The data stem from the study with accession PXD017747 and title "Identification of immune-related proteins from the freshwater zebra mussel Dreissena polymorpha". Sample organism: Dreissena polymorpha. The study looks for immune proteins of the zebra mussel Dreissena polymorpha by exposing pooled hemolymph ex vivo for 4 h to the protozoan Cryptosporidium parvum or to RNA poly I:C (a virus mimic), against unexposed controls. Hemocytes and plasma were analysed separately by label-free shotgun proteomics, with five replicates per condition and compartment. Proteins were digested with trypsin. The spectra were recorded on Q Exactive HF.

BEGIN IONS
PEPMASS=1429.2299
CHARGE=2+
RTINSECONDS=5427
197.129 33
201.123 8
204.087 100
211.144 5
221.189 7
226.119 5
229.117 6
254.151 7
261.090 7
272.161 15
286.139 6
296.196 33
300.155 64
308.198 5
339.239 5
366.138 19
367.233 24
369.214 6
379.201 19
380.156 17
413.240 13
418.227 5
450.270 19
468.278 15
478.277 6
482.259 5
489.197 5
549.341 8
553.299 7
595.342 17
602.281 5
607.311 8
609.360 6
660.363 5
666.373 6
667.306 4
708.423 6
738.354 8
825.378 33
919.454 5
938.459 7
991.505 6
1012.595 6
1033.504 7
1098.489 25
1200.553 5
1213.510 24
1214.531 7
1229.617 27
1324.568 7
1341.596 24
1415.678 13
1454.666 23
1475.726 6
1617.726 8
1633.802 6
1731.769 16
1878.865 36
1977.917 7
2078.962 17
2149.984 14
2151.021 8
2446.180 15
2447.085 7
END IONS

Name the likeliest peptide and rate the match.
GEILPVVATVFNYLQDC[+57.0215]ISMEVTMK (prob. 90%)

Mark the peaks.
b3 300.16, y15 1878.87, int(PVV) 296.20, y7 825.38, int(PV) 197.13, y9 1098.49, y10 1213.51, int(PVVA) 367.23, y11 1341.60, y12 1454.67, y3 379.20, y17 2078.96, y14 1731.77, a3 272.16, int(PVVAT) 468.28, y18 2149.98, b4 413.24, y6 738.35, y13 1617.73, int(TV) 201.12, y5 607.31, y8 938.46, y16 1977.92, int(ME) 261.09, y11-NH3 1324.57, b6 609.36, b7 708.42, int(EV) 229.12, y4 478.28, int(LP) 211.14

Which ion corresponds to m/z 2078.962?
The identity of the m/z 2078.962 peak is y17: the last 17 residues (TVFNYLQDCISMEVTMK), charge 1+.